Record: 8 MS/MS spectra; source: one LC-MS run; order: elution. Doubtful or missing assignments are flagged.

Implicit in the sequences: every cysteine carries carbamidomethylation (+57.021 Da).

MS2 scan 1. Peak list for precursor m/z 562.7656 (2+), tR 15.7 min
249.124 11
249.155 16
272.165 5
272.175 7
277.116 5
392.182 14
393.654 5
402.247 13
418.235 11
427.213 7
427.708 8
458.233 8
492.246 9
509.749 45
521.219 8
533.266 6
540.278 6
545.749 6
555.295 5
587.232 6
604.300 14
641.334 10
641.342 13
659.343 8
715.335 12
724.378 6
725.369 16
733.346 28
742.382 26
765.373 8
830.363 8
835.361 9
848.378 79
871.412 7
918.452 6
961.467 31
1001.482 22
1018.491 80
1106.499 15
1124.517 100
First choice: YLDEADRDK [0.99]
Modified residues: none | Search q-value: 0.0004
Interpreted peaks: 1124.517 is precursor | 848.378 is y(7) | 961.467 is y(8) | 733.346 is y(6) | 249.155 is a(2) | 604.300 is y(5) | 392.182 is b(3) | 715.335 is y(6)-H2O | 418.235 is y(3) | 521.219 is b(4) | 830.363 is y(7)-H2O | 533.266 is y(4)

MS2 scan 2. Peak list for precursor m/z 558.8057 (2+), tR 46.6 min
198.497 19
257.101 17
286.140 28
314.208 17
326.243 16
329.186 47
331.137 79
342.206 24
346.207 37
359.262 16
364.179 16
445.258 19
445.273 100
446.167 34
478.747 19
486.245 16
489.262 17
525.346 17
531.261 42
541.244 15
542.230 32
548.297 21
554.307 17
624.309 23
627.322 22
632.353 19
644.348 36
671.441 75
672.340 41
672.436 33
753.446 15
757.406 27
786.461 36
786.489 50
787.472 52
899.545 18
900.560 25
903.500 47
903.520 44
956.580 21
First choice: CGLDLIVQAK [0.99]
Modified residues: only the fixed ones | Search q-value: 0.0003
Interpreted peaks: 445.273 is y(4) | 331.137 is b(3) | 671.441 is y(6) | 329.186 is y(3)-NH3 | 672.340 is b(6) | 346.207 is y(3) | 786.461 is y(7) | 446.167 is b(4) | 286.140 is internal GLD | 956.580 is y(9) | 899.545 is y(8) | 326.243 is internal LIV | 541.244 is b(5)-H2O

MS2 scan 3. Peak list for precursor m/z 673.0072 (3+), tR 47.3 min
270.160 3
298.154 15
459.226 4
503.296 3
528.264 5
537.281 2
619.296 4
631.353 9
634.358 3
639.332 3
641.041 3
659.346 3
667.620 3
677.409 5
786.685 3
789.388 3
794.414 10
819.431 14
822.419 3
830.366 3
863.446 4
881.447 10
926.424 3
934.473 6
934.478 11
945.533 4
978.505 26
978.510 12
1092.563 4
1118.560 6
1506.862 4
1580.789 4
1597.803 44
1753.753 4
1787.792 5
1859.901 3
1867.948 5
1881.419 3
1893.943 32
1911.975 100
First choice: unidentified

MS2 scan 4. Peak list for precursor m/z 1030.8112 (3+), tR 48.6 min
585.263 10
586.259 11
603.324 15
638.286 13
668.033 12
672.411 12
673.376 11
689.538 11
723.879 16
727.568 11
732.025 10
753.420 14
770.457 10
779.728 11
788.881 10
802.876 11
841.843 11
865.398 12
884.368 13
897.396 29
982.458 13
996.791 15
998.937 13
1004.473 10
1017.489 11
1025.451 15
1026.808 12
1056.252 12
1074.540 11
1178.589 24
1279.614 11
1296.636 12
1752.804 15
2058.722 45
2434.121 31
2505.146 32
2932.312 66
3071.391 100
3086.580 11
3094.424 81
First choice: unassigned

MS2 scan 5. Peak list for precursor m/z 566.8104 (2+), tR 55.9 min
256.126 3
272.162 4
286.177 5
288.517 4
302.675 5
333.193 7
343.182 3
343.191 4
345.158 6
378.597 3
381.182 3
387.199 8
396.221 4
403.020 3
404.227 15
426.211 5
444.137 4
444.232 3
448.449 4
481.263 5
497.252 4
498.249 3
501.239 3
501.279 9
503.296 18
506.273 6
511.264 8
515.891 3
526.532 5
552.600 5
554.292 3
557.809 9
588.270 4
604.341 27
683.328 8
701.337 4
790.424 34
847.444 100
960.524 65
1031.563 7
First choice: TQIQRYAPR [0.30]; or other [0.70]
Interpreted peaks: 790.424 is b(6) | 557.809 is precursor-H2O^2+ | 387.199 is b(6)-NH3^2+ | 1031.563 is y(8) | 506.273 is y(4)

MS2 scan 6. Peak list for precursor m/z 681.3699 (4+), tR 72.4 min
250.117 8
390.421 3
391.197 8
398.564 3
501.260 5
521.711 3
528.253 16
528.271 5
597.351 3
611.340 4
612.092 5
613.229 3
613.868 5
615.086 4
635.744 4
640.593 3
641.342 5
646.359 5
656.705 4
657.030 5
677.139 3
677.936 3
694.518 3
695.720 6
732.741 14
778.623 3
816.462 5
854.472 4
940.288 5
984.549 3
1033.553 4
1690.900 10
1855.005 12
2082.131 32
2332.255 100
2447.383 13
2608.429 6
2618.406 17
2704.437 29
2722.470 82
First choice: NYIHINLFTSFMLRAAAILSRDR [0.90]
Modified residues: none | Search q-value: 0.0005
Interpreted peaks: 2332.255 is y(20) | 2722.470 is precursor | 2082.131 is y(18) | 528.253 is b(4) | 1855.005 is y(16) | 1690.900 is y(15)-NH3 | 250.117 is a(2) | 391.197 is b(3) | 2608.429 is y(22) | 641.342 is b(5) | 612.092 is y(21)^4+ | 646.359 is y(5) | 656.705 is y(17)^3+ | 854.472 is y(15)^2+ | 984.549 is y(17)^2+

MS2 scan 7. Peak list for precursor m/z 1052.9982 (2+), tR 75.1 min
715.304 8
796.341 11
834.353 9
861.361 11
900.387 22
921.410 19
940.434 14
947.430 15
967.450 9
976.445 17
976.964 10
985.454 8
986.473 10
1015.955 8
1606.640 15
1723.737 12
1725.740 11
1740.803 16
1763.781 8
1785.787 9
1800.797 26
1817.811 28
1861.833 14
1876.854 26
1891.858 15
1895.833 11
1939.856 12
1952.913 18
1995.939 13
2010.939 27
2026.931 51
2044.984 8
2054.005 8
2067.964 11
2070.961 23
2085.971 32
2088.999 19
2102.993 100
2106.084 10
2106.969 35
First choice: no reliable match

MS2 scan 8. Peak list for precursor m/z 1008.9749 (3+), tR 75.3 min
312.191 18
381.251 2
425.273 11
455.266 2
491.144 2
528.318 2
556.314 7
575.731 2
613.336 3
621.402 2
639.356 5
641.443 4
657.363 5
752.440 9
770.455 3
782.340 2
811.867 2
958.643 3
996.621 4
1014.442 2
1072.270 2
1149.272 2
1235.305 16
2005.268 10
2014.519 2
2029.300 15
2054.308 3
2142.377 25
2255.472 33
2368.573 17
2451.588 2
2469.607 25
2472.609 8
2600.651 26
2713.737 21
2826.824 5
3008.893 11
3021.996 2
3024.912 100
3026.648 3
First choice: TPILMTILINFLIFIRILGILLSKLR [0.90]
Modified residues: none | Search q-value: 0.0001
Interpreted peaks: 3024.912 is precursor | 2255.472 is y(19) | 2600.651 is y(22) | 2469.607 is y(21) | 2142.377 is y(18) | 2713.737 is y(23) | 312.191 is b(3) | 2368.573 is y(20) | 1235.305 is y(21)^2+ | 2029.300 is y(17) | 425.273 is b(4) | 752.440 is b(7)-H2O | 556.314 is b(5) | 657.363 is b(6) | 2826.824 is y(24) | 639.356 is b(6)-H2O | 641.443 is y(11)^2+ | 996.621 is b(9) | 770.455 is b(7) | 455.266 is internal PILM | 528.318 is a(5) | 2451.588 is y(21)-H2O

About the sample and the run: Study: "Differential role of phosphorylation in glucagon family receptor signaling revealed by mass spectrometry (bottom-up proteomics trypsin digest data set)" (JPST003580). In terms of species, the sample is from Homo sapiens. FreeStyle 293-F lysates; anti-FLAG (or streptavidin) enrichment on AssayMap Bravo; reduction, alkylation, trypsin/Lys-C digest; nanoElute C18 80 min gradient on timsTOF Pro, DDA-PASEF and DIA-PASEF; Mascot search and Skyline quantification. Recorded for this sample: strain: FreeStyle 293-F; material: cells; treatment: GIP (1-42); dose: 1 µM; time: 10 min. The proteins had been digested by trypsin.